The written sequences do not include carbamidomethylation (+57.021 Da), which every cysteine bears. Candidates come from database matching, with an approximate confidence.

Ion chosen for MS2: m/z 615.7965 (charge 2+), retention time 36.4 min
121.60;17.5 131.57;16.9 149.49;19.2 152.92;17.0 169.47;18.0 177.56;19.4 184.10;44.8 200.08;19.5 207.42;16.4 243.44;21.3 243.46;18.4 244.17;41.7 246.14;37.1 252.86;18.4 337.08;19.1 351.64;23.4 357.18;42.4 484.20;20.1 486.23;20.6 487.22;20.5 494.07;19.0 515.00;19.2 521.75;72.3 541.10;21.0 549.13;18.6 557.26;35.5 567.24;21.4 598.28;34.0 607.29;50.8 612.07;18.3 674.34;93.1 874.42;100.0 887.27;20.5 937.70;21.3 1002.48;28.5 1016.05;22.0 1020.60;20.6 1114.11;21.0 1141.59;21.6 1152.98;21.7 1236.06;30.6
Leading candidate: K(succ)QEAPAEETK
ID confidence: 0.90
Theoretical neutral mass: 1229.5776 Da; Cleavages seen: 4 of 9; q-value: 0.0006; Protein match: Dihydrolipoyllysine-residue acetyltransferase component of pyruvate dehydrogenase complex, mitochondrial (LAT1, P12695); Protein positions: 147-156; Order not shown by the fragments: P5-K10
Fragment annotation: y6 674.34; y8 874.42; y9 1002.48; b2 357.18; b3 486.23; b4 557.26; precursor-NH3(2+) 607.29

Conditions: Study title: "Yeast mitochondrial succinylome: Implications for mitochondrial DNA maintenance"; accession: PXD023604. Sampled organism(s): Saccharomyces cerevisiae. Sample details: material: mitochondria (mitoplasts); genotype: wild type; extract: anti-succinyllysine enrichment. enzyme=trypsin. How were the spectra acquired? On LTQ Orbitrap Elite, using HCD.